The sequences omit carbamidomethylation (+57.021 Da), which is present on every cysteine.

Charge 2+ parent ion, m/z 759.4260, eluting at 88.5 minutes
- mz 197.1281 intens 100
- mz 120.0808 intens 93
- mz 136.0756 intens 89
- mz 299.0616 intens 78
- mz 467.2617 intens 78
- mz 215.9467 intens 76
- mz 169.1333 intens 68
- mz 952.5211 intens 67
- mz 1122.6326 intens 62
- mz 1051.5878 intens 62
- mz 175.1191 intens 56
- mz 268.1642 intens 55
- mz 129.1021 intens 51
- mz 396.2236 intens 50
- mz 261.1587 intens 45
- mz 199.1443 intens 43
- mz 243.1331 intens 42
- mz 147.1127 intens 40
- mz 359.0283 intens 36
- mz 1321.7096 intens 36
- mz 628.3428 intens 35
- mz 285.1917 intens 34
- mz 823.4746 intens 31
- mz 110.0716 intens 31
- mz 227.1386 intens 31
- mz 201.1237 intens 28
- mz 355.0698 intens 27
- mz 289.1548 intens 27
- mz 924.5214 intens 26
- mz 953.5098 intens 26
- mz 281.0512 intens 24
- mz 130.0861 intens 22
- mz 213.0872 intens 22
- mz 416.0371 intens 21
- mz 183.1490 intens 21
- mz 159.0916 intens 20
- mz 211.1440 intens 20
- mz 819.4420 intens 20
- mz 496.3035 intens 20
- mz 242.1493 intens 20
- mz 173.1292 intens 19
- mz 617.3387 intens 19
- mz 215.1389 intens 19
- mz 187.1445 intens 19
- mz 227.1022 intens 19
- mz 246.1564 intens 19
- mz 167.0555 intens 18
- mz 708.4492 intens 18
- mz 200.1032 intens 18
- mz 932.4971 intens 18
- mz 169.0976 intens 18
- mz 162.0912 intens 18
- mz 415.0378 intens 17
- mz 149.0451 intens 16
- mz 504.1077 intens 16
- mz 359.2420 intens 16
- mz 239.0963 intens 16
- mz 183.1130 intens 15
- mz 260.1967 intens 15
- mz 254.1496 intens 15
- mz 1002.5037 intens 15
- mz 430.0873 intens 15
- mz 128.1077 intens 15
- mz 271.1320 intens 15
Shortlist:
1. [+26.0157]-VAAQAVEDVLHIAR	high, 90%
Mods: an acetaldehyde adduct on the N-terminus
Matched intensity: 38%
Source protein: NAD kinase 2, mitochondrial (Nadk2, Q8C5H8)
Protein's organism: Mus musculus
Ions assigned:
- mz 197.1281 intens 100 = b2
- mz 120.0808 intens 93 = unknown
- mz 136.0756 intens 89 = unknown
- mz 299.0616 intens 78 = unknown
- mz 467.2617 intens 78 = b5
- mz 215.9467 intens 76 = unknown
- mz 169.1333 intens 68 = a2
- mz 952.5211 intens 67 = y8
- mz 1122.6326 intens 62 = y10
- mz 1051.5878 intens 62 = y9
- mz 175.1191 intens 56 = y1
- mz 268.1642 intens 55 = b3
- mz 129.1021 intens 51 = unknown
- mz 396.2236 intens 50 = b4
- mz 261.1587 intens 45 = unknown
- mz 199.1443 intens 43 = unknown
- mz 243.1331 intens 42 = unknown
- mz 147.1127 intens 40 = unknown
- mz 359.0283 intens 36 = unknown
- mz 1321.7096 intens 36 = y12
- mz 628.3428 intens 35 = b12-NH3²⁺
- mz 285.1917 intens 34 = unknown
- mz 823.4746 intens 31 = y7
- mz 110.0716 intens 31 = H immonium
- mz 227.1386 intens 31 = unknown
- mz 201.1237 intens 28 = unknown
- mz 355.0698 intens 27 = unknown
- mz 289.1548 intens 27 = unknown
- mz 924.5214 intens 26 = unknown
- mz 953.5098 intens 26 = unknown
- mz 281.0512 intens 24 = unknown
- mz 130.0861 intens 22 = unknown
- mz 213.0872 intens 22 = unknown
- mz 416.0371 intens 21 = unknown
- mz 183.1490 intens 21 = unknown
- mz 159.0916 intens 20 = unknown
- mz 211.1440 intens 20 = unknown
- mz 819.4420 intens 20 = unknown
- mz 496.3035 intens 20 = y4
- mz 242.1493 intens 20 = unknown
- mz 173.1292 intens 19 = unknown
- mz 617.3387 intens 19 = y11-NH3²⁺
- mz 215.1389 intens 19 = unknown
- mz 187.1445 intens 19 = unknown
- mz 227.1022 intens 19 = unknown
- mz 246.1564 intens 19 = y2
- mz 167.0555 intens 18 = unknown
- mz 708.4492 intens 18 = y6
- mz 200.1032 intens 18 = unknown
- mz 932.4971 intens 18 = unknown
- mz 169.0976 intens 18 = unknown
- mz 162.0912 intens 18 = unknown
- mz 415.0378 intens 17 = unknown
- mz 149.0451 intens 16 = unknown
- mz 504.1077 intens 16 = unknown
- mz 359.2420 intens 16 = y3
- mz 239.0963 intens 16 = unknown
- mz 183.1130 intens 15 = unknown
- mz 260.1967 intens 15 = unknown
- mz 254.1496 intens 15 = unknown
- mz 1002.5037 intens 15 = unknown
- mz 430.0873 intens 15 = unknown
- mz 128.1077 intens 15 = unknown
- mz 271.1320 intens 15 = unknown

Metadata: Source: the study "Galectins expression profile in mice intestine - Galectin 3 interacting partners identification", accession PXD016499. Species: Mus musculus. Enzymatic digestion was performed using trypsin. The experiment used HCD for fragmentation.